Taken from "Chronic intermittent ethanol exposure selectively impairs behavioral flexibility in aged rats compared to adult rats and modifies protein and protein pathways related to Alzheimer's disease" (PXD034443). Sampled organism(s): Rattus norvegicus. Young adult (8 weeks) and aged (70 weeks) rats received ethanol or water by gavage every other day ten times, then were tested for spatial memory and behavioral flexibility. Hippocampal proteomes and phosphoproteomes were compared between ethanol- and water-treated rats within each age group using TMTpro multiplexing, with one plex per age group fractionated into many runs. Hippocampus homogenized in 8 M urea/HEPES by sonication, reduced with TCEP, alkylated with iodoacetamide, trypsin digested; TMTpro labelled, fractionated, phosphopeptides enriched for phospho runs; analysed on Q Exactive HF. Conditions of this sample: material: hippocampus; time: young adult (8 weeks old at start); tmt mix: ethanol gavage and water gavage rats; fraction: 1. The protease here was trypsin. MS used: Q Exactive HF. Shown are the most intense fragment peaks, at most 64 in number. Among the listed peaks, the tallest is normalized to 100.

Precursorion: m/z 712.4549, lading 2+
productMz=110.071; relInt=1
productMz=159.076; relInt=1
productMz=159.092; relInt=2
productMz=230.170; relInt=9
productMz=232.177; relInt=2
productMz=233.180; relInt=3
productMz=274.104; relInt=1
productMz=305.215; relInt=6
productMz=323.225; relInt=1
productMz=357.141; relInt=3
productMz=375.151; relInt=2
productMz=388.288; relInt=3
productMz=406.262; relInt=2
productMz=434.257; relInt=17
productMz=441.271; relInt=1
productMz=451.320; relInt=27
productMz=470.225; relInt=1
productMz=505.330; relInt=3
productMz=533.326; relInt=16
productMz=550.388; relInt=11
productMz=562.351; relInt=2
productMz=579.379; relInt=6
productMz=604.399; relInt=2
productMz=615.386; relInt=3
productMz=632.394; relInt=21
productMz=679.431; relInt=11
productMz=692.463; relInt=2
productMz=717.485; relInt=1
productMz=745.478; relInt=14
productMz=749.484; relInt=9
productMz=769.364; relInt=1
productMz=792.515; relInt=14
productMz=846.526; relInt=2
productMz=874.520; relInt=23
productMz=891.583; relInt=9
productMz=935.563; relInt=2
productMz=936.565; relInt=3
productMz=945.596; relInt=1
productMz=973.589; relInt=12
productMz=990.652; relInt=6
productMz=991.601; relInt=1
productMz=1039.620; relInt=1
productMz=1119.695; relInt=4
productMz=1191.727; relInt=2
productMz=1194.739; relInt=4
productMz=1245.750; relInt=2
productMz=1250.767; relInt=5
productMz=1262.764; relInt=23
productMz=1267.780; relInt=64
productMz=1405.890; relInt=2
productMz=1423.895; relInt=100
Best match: (+304.21)-EVVLEVK(+304.21) - 99%
Modified residues: a TMTpro tag on the N-terminus and a TMTpro tag on K7; Chemical formula: C53[13C]14H116N10[15N]4O18; Share of listed intensity explained: 64%; Backbone bonds with an ion: 6 of 6; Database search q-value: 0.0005; Protein match: Alpha-1-syntrophin (Snta1, A0A8J8Y1B9); Location: 155-161; Species: Rattus norvegicus; Observed mass: 1422.895 Da
Fragment assignments: {"p": 1423.895, "y1": 451.320, "b5": 874.520, "b3": 632.394, "b1": 434.257, "b2": 533.326, "b4": 745.478, "y4": 792.515, "b6": 973.589, "y2": 550.388, "y3": 679.431, "y5": 891.583, "y6": 990.652, "intact tag": 305.215, "a2": 505.330, "a3": 604.399, "a1": 406.262, "a5": 846.526, "a6": 945.596, "a4": 717.485, "int. VVLE": 441.271}